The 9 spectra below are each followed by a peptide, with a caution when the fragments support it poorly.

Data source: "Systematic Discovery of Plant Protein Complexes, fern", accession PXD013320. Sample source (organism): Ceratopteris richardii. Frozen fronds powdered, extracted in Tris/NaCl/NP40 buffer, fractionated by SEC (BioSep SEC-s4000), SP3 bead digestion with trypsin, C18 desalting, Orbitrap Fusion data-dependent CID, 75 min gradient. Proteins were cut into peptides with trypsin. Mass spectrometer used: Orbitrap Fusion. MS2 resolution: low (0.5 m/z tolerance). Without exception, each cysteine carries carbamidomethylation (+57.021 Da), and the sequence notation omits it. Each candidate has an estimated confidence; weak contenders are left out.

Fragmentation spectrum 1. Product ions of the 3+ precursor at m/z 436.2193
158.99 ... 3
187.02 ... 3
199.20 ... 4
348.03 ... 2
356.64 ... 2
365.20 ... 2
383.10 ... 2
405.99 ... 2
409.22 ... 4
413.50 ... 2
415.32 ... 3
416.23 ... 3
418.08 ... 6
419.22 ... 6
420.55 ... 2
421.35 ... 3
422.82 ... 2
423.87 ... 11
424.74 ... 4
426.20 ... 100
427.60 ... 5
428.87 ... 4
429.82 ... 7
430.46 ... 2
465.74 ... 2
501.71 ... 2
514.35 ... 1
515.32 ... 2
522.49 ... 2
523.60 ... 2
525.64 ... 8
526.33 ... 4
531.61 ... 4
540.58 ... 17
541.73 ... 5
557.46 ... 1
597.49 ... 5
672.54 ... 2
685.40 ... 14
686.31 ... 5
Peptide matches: no reliable match

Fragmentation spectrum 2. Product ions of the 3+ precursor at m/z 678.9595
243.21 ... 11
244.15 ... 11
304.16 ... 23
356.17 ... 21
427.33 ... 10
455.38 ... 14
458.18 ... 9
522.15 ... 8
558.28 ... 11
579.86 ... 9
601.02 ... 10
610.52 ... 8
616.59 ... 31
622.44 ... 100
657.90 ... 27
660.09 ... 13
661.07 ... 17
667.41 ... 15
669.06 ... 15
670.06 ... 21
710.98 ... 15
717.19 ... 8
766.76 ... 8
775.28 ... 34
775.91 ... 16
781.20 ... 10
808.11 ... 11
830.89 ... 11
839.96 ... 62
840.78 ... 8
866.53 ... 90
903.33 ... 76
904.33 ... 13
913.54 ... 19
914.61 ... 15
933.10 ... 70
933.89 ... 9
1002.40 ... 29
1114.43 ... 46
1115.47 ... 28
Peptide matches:
- GLWEEM[Oxidation]DDTHMVRDER | fairly confident, 90%
Mods: oxidation on M6; Monoisotopic mass: 2033.8571 Da; Matched intensity: 47%; Cleavages seen: 8 of 15
Interpreted peaks:
y2	304.16
a4	458.18
y8(2+)	522.15
y4-17	558.28
y9(2+)	579.86
y14(3+)	622.44
y15(3+)	660.09
y11(2+)	710.98
y12(2+)	775.28
y13-18(2+)	830.89
y13(2+)	839.96
b14(2+)	866.53
y14(2+)	933.10

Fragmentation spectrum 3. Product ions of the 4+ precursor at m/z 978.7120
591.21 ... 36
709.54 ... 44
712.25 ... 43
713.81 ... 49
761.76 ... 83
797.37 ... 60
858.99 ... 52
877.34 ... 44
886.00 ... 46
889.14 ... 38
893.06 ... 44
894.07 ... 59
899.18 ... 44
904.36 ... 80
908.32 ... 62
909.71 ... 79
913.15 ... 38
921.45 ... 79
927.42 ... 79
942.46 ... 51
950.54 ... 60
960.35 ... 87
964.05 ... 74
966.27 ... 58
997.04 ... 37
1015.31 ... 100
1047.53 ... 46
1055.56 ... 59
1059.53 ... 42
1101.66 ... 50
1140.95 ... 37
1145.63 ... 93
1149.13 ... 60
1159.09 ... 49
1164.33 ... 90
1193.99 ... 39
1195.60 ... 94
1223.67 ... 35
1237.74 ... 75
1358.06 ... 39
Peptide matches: no confident match

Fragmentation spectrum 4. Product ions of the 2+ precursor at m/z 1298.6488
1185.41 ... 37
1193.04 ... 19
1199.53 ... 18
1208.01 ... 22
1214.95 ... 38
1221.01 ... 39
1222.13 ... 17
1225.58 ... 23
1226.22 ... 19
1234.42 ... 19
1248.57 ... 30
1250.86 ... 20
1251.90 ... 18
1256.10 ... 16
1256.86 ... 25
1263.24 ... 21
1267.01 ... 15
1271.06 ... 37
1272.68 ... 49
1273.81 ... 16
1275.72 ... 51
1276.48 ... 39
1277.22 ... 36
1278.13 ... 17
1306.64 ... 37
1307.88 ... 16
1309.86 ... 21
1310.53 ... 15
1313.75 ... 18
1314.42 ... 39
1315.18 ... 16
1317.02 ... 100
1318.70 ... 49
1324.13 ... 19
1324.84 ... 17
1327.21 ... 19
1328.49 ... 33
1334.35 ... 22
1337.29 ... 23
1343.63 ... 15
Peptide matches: not identified

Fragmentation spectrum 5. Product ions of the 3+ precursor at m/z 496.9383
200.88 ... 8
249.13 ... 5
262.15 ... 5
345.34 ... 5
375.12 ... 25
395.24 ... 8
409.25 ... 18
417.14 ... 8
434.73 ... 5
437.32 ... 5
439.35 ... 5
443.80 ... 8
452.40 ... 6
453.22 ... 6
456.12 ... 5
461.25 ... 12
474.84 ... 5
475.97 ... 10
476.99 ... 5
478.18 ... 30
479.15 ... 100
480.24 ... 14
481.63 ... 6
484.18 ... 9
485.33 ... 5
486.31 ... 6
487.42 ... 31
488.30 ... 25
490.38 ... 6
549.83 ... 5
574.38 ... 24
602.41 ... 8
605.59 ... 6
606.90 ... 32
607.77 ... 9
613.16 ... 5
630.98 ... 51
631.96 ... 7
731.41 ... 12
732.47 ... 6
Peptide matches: not identified

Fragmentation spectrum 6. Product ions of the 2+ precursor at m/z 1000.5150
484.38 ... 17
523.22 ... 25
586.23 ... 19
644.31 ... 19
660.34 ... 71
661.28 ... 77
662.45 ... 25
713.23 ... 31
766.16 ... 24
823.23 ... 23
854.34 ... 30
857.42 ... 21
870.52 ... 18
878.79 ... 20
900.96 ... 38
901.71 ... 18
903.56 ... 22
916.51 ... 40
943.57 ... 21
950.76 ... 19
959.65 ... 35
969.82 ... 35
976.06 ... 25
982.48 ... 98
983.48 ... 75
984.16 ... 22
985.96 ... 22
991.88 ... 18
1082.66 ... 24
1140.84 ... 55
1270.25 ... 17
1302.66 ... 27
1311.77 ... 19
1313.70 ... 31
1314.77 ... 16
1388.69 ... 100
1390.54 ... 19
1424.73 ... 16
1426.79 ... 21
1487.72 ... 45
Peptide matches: not identified

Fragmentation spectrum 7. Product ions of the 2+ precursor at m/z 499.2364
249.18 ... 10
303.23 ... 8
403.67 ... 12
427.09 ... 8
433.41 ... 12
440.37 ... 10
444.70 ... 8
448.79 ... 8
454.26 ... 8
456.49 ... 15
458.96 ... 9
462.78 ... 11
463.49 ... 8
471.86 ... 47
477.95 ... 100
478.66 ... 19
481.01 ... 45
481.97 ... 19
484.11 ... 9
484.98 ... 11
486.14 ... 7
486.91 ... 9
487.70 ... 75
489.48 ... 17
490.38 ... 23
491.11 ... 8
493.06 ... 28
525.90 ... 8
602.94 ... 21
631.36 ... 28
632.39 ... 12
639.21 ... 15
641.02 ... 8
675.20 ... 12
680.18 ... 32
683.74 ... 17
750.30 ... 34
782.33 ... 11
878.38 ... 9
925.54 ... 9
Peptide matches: no confident match

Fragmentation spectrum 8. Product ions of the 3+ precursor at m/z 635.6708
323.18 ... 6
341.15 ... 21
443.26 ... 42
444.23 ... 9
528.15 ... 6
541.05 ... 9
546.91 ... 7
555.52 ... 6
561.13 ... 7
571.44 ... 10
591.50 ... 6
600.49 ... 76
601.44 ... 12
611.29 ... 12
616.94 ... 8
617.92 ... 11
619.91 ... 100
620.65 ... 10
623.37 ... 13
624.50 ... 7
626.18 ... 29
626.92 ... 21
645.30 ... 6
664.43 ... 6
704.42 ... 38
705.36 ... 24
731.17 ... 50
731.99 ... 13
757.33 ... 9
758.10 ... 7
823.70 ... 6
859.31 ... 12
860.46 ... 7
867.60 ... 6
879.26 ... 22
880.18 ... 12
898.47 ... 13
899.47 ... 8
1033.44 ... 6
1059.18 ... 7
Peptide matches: no reliable match

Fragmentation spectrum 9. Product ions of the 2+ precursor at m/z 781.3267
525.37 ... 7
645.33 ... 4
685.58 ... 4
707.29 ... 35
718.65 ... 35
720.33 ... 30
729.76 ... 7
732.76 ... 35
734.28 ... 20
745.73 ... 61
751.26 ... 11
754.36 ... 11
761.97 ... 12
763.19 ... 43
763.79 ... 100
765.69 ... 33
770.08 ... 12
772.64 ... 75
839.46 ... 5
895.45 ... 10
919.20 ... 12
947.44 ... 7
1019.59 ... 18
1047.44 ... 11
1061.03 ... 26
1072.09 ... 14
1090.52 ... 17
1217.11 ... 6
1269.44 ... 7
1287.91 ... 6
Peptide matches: none found